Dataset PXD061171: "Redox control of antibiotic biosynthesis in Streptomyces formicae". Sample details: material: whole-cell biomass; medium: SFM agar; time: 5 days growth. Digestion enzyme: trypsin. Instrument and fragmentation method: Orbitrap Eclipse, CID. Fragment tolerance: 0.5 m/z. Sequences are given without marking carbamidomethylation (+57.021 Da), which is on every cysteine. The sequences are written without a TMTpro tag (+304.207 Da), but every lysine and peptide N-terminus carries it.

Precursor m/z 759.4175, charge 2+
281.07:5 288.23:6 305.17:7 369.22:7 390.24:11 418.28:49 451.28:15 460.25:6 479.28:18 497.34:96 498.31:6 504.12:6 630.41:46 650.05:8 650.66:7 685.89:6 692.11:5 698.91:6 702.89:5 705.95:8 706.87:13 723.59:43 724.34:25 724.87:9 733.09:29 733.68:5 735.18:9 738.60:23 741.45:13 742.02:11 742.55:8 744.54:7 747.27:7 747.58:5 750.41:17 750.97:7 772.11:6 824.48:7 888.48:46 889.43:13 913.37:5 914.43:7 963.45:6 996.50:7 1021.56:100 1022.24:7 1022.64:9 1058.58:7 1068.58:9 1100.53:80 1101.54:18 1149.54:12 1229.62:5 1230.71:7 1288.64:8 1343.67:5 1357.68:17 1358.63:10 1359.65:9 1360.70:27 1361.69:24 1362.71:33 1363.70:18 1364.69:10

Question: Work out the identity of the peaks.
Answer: {"y3+": 369.22, "y7+": 888.48, "y9+": 1100.53, "b1+": 418.28, "b3+": 630.41, "b6+": 1021.56, "b7+": 1149.54, "b9+": 1343.67, "y4-H2O+": 479.28, "b8-NH3+": 1229.62, "a1+": 390.24, "y4+ or b2-H2O+": 497.34, "p-H2O++": 750.41, "y7+ isotope": 889.43, "y9+ isotope": 1101.54}

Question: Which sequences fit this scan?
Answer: {"LPDYLDQPPR": "confident"}

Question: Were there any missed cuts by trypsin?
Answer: No missed cleavages.

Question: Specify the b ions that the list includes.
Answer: b1, b3, b6, b7 and b9.

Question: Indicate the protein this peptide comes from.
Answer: Anthraniloyl-CoA monooxygenase (KY5_6122, A0A291QH52), residues 354 to 363.

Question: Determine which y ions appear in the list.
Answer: y3, y7 and y9.